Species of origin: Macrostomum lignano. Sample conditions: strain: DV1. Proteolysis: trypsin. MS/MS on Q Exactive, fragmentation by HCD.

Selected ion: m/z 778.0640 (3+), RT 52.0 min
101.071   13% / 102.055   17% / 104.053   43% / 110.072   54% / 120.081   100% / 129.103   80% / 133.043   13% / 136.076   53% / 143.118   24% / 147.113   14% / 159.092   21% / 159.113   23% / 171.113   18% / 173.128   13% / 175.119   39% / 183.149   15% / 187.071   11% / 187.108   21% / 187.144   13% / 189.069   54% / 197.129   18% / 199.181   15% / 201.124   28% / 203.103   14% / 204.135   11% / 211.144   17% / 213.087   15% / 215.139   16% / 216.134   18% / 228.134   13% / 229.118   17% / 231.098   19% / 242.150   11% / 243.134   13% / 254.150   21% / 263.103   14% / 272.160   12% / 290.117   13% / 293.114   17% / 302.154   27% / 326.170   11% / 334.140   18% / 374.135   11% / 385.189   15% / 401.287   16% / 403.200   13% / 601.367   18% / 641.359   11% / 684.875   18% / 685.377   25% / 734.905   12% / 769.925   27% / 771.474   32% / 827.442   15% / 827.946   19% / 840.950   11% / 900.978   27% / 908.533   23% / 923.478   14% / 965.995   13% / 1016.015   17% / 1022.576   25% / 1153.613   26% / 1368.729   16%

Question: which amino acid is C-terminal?
R = arginine.

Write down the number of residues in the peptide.
Length: 21 residues.

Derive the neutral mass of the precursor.
Neutral mass = 3 × (m/z − 1.00728) = 2331.170 Da.

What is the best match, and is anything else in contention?
MGLTEFDAVSKMNHGIAELIR (0.99)

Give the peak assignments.
175.119 y1, 401.287 y3, 601.367 y5, 771.474 y7, 908.533 y8, 1022.576 y9, 1153.613 y10, 641.359 y11^2+, 1368.729 y12, 684.875 y12^2+, 769.925 y14^2+, 827.442 y15^2+, 900.978 y16^2+, 1016.015 y18^2+, 189.069 b2, 302.154 b3, 403.200 b4, 385.189 b4-18, 143.118 int. GL-28, 159.113 int. VS-28, 171.113 int. GL, 187.071 int. DA, 187.108 int. VS, 187.144 int. LT-28, 197.129 int. LT-18, 203.103 int. TE-28, 213.087 int. TE-18, 215.139 int. LT, 216.134 int. SK, 231.098 int. TE, 242.150 int. GIA, 243.134 int. EL, 254.150 int. GLT-18, 263.103 int. FD, 272.160 int. GLT, 334.140 int. FDA, 102.055 immonium E, 104.053 immonium M, 110.072 immonium H, 120.081 immonium F, 685.377 y12^2+ 13C, 827.946 y15^2+ 13C

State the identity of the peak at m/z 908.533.
The peak at m/z 908.533 belongs to y8, i.e. the last 8 residues (HGIAELIR), charge 1+.

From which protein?
Arginine kinase (A0A1I8ILA6), residues 1 to 21 (shared; other genes: 4).

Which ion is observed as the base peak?
That peak, m/z 120.081, is immonium F: the immonium ion of phenylalanine.